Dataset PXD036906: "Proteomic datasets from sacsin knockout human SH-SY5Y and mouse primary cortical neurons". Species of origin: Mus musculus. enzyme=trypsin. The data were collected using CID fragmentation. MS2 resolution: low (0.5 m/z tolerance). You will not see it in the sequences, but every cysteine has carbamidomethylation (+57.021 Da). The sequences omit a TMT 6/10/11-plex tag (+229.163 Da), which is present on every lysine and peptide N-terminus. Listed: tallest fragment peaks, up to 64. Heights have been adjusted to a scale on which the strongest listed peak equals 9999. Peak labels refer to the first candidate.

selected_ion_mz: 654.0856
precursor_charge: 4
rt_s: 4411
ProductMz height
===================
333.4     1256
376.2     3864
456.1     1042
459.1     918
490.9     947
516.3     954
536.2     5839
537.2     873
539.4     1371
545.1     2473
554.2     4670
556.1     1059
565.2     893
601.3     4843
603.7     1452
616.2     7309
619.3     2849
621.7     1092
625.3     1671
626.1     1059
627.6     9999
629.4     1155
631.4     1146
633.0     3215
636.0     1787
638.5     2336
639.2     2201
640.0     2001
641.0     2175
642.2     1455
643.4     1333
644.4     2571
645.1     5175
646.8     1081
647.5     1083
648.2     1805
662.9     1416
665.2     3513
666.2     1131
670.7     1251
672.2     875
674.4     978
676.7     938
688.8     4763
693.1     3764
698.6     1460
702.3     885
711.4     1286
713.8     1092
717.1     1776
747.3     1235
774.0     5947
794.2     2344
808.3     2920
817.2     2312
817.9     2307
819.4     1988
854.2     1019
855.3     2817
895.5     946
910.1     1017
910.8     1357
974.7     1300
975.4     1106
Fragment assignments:
774.0,b14++
536.2,y2
688.8,b12++
376.2,y1
665.2,y3
794.2,y4
817.2,b15++
639.2,b11++
648.2,b4-H2O or y3-NH3
603.7,b10++
974.7,y16++ or b17++
459.1,b7++
537.2,y2 M+1
Candidates:
1) DAHLPPGSMAAVGLSWEECK [firm]
Modified residues: only the fixed ones | Chemical formula: C109[13C]8H183N27[15N]2O34S2 | Monoisotopic mass: 2612.3133 Da | Error: +0.0 ppm | From protein: Fatty acid synthase (Fasn, P19096) | Location: 612-631 | Species: Mus musculus | Order taken from the database: D1-G7, S8-A10, G13-L14